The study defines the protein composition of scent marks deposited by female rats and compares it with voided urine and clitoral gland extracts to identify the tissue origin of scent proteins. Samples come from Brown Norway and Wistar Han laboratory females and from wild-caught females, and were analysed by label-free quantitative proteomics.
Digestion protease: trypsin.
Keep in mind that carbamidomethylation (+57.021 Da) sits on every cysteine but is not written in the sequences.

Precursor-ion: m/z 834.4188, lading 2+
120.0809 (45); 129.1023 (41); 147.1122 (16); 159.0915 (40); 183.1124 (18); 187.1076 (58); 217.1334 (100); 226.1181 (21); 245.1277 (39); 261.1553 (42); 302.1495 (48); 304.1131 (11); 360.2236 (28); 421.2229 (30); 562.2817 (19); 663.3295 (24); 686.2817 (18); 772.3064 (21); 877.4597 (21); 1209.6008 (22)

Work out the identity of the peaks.
internal-PF-CO (217.1334), a2 (187.1076), internal-PFG (302.1495), imm. F (120.0809), y2 (261.1553), y1-H2O (129.1023), internal-PF (245.1277), y3 (360.2236), y6 (663.3295), y11 (1209.6008), y8 (877.4597), y5 (562.2817), y1 (147.1122), internal-TSD (304.1131)

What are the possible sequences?
DVPFGFQTITSDVNK
Confidence: 99%

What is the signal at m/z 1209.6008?
Ion: y11. m/z: 1209.6008. Corresponds to the last 11 residues (GFQTITSDVNK), charge 1+.